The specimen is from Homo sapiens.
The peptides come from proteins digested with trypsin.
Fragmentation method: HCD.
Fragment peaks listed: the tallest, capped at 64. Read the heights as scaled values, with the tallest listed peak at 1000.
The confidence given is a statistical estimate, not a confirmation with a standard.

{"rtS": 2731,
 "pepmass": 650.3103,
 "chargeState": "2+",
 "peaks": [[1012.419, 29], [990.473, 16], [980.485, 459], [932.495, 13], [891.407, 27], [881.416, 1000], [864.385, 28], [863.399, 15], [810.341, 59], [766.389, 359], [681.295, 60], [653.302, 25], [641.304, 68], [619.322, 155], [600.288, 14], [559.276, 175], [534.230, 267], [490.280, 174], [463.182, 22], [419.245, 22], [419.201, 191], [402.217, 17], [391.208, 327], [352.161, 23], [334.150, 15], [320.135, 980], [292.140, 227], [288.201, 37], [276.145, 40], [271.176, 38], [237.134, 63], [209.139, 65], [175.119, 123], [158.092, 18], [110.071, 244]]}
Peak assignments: y_1 +R at 175.12, y_2 +L at 288.20, y_3 +M at 419.25, y_4 +A at 490.28, y_5 +E at 619.32, y_6 +F at 766.39, y_7 +D at 881.42, y_8 +V at 980.49, y_9²⁺ +H at 559.28, b_3 +[-17.0265]-QAH at 320.14, b_4 +V at 419.20, b_5 +D at 534.23, b_6 +F at 681.30, b_7 +E at 810.34, b_9 +AM at 1012.42, y_1-NH3 at 158.09, y_2-NH3 at 271.18, y_3-NH3 at 402.22, y_7-H2O at 863.40, y_7-NH3 at 864.39, a_3 at 292.14, a_4 at 391.21, a_6 at 653.30, parent-H2O²⁺ at 641.30, internal HV-CO at 209.14, internal HV at 237.13, internal HVD at 352.16, internal DFEA at 463.18, imm(H) at 110.07
Peptide: [-17.0265]-QAHVDFEAMLR
Reliability: 99%
PTMs: cyclisation to pyroglutamate on the N-terminus
Chemical formula: C57H86N16O17S
Error: -1.3 ppm
Protein: Splicing factor YJU2 (YJU2, Q9BW85)
Position in protein: 164-174
Species: Homo sapiens
Precursor neutral mass: 1298.606 Da
Residues the ladder does not order: Q1-A2